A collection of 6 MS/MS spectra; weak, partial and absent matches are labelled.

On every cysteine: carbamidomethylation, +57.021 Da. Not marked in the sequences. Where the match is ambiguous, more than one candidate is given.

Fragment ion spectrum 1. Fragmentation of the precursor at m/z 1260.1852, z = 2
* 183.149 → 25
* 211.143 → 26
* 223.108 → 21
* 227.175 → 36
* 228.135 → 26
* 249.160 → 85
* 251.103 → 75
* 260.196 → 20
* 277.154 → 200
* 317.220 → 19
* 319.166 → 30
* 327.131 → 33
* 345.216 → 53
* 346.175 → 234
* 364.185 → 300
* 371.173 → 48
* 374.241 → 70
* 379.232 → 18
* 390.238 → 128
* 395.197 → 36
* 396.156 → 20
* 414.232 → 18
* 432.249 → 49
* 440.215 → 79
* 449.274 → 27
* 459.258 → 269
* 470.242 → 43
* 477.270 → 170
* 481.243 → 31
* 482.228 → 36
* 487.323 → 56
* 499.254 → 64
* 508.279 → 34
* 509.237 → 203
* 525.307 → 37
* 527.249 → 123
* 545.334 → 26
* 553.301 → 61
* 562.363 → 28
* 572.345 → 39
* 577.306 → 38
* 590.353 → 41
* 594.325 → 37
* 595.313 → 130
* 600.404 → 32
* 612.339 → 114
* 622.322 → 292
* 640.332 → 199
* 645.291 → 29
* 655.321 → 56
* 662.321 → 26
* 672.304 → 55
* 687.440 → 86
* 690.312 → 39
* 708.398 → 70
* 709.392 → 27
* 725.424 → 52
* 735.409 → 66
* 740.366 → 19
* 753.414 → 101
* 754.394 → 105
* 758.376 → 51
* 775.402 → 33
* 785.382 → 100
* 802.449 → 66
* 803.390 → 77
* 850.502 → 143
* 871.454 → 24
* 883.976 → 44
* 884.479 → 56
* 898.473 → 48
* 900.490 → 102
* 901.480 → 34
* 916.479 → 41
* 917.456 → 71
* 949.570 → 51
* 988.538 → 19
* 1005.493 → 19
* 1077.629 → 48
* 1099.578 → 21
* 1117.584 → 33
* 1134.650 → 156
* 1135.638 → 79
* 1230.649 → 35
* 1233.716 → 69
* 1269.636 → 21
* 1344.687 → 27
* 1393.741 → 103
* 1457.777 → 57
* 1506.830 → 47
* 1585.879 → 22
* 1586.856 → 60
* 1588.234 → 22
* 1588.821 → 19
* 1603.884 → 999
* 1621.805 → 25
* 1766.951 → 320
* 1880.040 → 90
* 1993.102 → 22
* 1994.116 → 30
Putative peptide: YLSYLLYPLCVGGAVYSLLNIK
Estimated probability: 0.99
Modifications: only the fixed ones
Elemental formula: C121H187N25O31S
Share of listed intensity explained: 70%
From protein: Lipid scramblase CLPTM1L (CLPTM1L, Q96KA5)
Measured neutral mass: 2518.356 Da
Ions assigned:
| m/z | ion |
|---|---|
| 183.149 | int PL-CO |
| 211.143 | int PL |
| 223.108 | int SY-CO |
| 227.175 | int LL |
| 228.135 | int LN |
| 249.160 | a2 |
| 251.103 | int SY |
| 260.196 | y2 |
| 277.154 | b2 |
| 346.175 | b3-H2O |
| 364.185 | b3 |
| 371.173 | int PLC |
| 374.241 | y3 |
| 390.238 | int YLL |
| 470.242 | int PLCV |
| 477.270 | int LSYL |
| 487.323 | y4 |
| 499.254 | a4 |
| 509.237 | b4-H2O |
| 527.249 | b4 |
| 553.301 | int YLLY |
| 600.404 | y5 |
| 612.339 | a5 |
| 622.322 | b5-H2O |
| 640.332 | b5 |
| 687.440 | y6 |
| 725.424 | a6 |
| 735.409 | b6-H2O |
| 753.414 | b6 |
| 802.449 | y15^2+ |
| 850.502 | y7 |
| 883.976 | y16^2+ |
| 884.479 | y16^2+ M+1 |
| 898.473 | b7-H2O |
| 916.479 | b7 |
| 949.570 | y8 |
| 1077.629 | y10 |
| 1134.650 | y11 |
| 1135.638 | y11 M+1 |
| 1233.716 | y12 |
| 1393.741 | y13 |
| 1506.830 | y14 |
| 1585.879 | y15-H2O |
| 1586.856 | y15-NH3 |
| 1603.884 | y15 |
| 1766.951 | y16 |
| 1880.040 | y17 |
| 1993.102 | y18 |
| 1994.116 | y18 M+1 |

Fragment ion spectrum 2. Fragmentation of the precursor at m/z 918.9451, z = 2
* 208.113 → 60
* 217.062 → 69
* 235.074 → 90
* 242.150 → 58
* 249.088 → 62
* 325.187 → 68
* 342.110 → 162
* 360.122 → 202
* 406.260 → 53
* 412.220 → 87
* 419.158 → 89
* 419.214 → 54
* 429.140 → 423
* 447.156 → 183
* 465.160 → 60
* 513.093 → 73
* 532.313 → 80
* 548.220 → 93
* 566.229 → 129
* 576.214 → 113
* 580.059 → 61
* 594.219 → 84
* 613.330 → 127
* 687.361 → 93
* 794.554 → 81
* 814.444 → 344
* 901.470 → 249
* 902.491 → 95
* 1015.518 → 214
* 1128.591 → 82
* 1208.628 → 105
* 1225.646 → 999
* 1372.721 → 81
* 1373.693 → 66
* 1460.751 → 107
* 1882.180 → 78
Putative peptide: no reliable match
Measured neutral mass: 1835.876 Da

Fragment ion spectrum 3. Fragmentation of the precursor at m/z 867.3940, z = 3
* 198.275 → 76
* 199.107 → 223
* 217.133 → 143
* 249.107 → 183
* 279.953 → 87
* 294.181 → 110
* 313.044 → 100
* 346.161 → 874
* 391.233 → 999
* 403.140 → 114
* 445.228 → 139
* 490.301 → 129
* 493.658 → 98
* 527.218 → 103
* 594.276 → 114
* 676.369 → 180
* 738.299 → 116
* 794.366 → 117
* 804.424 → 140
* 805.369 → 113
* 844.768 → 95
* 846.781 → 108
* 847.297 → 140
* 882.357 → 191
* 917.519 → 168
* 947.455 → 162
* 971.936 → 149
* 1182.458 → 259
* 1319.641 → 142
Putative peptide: unassigned
Measured neutral mass: 2599.160 Da

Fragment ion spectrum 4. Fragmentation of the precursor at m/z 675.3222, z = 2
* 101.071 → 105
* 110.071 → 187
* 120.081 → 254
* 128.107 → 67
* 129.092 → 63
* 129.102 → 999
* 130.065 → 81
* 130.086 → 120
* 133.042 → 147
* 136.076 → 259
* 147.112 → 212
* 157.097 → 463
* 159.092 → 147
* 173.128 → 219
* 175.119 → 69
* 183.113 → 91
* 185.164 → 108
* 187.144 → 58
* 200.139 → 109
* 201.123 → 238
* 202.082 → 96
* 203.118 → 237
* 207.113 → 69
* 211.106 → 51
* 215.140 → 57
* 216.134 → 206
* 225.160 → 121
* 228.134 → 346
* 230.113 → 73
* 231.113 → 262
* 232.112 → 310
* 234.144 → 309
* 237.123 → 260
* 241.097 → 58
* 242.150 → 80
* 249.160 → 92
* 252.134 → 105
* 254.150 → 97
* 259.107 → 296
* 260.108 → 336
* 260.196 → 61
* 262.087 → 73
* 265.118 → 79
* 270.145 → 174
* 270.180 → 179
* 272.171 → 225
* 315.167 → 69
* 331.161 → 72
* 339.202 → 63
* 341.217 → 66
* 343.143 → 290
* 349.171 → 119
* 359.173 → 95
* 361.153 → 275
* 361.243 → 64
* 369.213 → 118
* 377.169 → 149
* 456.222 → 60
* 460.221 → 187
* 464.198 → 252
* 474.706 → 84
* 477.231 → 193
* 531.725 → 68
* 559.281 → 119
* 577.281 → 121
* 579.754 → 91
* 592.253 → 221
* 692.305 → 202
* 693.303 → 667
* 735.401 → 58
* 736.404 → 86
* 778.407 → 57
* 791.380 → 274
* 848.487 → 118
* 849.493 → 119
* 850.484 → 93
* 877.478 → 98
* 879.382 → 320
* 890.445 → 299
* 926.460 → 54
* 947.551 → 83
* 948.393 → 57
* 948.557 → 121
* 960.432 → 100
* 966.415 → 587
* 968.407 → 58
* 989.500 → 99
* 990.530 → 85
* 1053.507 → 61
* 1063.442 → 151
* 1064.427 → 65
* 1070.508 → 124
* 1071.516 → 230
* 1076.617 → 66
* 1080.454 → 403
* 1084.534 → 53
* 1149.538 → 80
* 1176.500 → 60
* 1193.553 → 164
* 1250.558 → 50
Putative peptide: unidentified
Measured neutral mass: 1348.630 Da

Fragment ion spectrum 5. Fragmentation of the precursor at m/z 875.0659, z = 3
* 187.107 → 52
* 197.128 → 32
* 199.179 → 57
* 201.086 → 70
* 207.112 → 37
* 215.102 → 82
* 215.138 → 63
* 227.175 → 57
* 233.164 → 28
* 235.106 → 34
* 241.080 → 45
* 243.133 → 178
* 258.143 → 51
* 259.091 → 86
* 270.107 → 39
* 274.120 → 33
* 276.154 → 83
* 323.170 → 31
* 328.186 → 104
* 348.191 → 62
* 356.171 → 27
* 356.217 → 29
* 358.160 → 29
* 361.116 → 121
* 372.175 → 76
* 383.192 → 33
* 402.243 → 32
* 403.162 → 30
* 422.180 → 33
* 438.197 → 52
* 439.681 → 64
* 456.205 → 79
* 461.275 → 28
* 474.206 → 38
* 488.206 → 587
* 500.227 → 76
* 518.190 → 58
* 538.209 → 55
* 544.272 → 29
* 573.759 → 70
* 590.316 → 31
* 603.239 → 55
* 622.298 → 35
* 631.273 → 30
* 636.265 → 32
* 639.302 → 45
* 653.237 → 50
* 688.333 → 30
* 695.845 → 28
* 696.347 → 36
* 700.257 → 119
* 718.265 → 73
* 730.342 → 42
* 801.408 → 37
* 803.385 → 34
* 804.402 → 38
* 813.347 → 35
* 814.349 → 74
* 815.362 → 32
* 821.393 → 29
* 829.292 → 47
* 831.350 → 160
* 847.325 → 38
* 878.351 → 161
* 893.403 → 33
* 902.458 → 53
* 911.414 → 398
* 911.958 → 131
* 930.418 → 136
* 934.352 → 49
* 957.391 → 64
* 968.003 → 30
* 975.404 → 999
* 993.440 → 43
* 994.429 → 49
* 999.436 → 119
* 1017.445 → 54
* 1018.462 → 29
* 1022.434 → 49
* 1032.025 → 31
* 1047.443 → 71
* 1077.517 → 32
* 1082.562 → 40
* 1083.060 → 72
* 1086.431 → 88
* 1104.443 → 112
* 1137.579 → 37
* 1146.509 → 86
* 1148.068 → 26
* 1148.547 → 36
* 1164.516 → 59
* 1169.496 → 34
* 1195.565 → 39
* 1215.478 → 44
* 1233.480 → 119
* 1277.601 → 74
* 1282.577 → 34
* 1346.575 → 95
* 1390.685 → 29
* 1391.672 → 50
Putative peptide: AECLEDLVSFIIEEPPQDM[+15.9949]DEK
Estimated probability: 0.99
Modifications: oxidation on M19
Elemental formula: C112H175N25O43S2
Share of listed intensity explained: 76%
From protein: Serine/threonine-protein phosphatase 6 regulatory subunit 3 (PPP6R3, Q5H9R7)
Measured neutral mass: 2622.176 Da
Ions assigned:
| m/z | ion |
|---|---|
| 187.107 | int VS |
| 199.179 | int II-CO |
| 201.086 | b2 |
| 207.112 | int SF-CO |
| 215.138 | int LE-CO |
| 227.175 | int II |
| 235.106 | int SF |
| 241.080 | int EE-H2O |
| 243.133 | int LE |
| 258.143 | y2-H2O |
| 259.091 | int EE |
| 274.120 | int CL |
| 276.154 | y2 |
| 323.170 | int PPQ |
| 328.186 | int DLV |
| 348.191 | int SFI |
| 356.217 | int IIE |
| 358.160 | int LED |
| 361.116 | b3 |
| 372.175 | int IEE |
| 403.162 | int ECL |
| 438.197 | int PPQD |
| 439.681 | y7^2+ |
| 456.205 | y8-CH4SO^2+ |
| 461.275 | int SFII |
| 474.206 | b4 |
| 488.206 | y8^2+ |
| 518.190 | int CLED |
| 538.209 | y4 |
| 603.239 | b5 |
| 653.237 | y5 |
| 700.257 | b6-H2O |
| 718.265 | b6 |
| 813.347 | b7-H2O |
| 814.349 | y7-CH4SO |
| 815.362 | y7-CH4SO M+1 |
| 831.350 | b7 |
| 878.351 | y7 |
| 911.414 | y8-CH4SO |
| 930.418 | b8 |
| 957.391 | y8-H2O |
| 975.404 | y8 |
| 999.436 | b9-H2O |
| 1017.445 | b9 |
| 1018.462 | b9 M+1 |
| 1086.431 | y9-H2O |
| 1104.443 | y9 |
| 1146.509 | b10-H2O |
| 1164.516 | b10 |
| 1169.496 | y10-CH4SO |
| 1215.478 | y10-H2O |
| 1233.480 | y10 |
| 1277.601 | b11 |
| 1282.577 | y11-CH4SO |
| 1346.575 | y11 |
| 1390.685 | b12 |
| 1391.672 | b12 M+1 |

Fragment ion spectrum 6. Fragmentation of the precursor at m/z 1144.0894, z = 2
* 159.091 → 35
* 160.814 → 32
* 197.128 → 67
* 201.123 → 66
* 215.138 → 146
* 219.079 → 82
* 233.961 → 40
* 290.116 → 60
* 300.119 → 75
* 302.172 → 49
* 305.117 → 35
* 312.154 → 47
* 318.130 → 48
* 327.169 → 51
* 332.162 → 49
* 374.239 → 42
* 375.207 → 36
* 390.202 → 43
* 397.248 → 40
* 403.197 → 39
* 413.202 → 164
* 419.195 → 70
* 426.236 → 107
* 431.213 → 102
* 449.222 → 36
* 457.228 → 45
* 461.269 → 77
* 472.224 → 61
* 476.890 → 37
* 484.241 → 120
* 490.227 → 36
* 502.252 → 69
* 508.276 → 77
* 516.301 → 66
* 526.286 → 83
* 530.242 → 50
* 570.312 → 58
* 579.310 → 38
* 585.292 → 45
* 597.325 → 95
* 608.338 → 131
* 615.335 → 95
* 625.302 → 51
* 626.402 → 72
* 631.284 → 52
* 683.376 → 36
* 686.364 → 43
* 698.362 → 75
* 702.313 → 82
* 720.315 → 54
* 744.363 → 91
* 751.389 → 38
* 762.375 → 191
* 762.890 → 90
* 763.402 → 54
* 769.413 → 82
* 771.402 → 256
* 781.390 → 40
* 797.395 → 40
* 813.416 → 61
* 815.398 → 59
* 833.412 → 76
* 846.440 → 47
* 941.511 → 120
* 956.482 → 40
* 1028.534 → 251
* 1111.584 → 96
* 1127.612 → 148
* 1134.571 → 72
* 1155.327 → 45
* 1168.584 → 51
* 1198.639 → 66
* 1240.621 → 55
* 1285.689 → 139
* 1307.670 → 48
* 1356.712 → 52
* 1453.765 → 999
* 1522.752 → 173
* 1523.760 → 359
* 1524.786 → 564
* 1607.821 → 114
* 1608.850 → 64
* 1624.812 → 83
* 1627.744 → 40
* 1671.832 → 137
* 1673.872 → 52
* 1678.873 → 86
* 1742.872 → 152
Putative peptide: LTESLAM[+15.9949]APASAVSGLYFSNLK selected as M+1
Estimated probability: 0.99
Modifications: oxidation on M7
Elemental formula: C102H164N24O33S
Share of listed intensity explained: 69%
From protein: Methionine synthase (MTR, Q99707)
Measured neutral mass: 2286.164 Da (M+1 peak)
Ions assigned:
| m/z | ion |
|---|---|
| 197.128 | b2-H2O |
| 201.123 | int SL |
| 215.138 | b2 |
| 219.079 | int AM[+15.9949] |
| 290.116 | int AM[+15.9949]A |
| 300.119 | int TES-H2O |
| 318.130 | int TES |
| 327.169 | int APAS |
| 332.162 | int LAM[+15.9949] |
| 374.239 | y3 |
| 403.197 | int LAM[+15.9949]A |
| 413.202 | b4-H2O |
| 419.195 | int SLAM[+15.9949] |
| 426.236 | int PASAV |
| 431.213 | b4 |
| 461.269 | y4 |
| 526.286 | b5-H2O |
| 597.325 | b6-H2O |
| 608.338 | y5 |
| 615.335 | b6 |
| 698.362 | b7-CH4SO |
| 744.363 | b7-H2O |
| 762.375 | b7 |
| 762.890 | y15^2+ |
| 763.402 | y15^2+ M+1 |
| 769.413 | b8-CH4SO |
| 771.402 | y6 |
| 815.398 | b8-H2O |
| 833.412 | b8 |
| 941.511 | y8 |
| 1028.534 | y9 |
| 1111.584 | p-CH4SO^2+ |
| 1127.612 | y10 |
| 1134.571 | p-H2O^2+ |
| 1198.639 | y11 |
| 1240.621 | b13-H2O |
| 1285.689 | y12 |
| 1356.712 | y13 |
| 1453.765 | y14 |
| 1524.786 | y15 |
| 1607.821 | y16-CH4SO |
| 1608.850 | y16-CH4SO M+1 |
| 1671.832 | y16 |
| 1678.873 | y17-CH4SO |
| 1742.872 | y17 |

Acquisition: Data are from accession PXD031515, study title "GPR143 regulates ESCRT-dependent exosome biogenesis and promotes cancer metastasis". Source organism: Homo sapiens. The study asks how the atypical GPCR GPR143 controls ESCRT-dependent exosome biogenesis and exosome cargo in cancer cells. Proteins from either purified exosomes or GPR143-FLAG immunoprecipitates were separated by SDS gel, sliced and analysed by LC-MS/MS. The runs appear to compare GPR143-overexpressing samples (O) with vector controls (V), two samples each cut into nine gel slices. The peptides were measured on Q Exactive.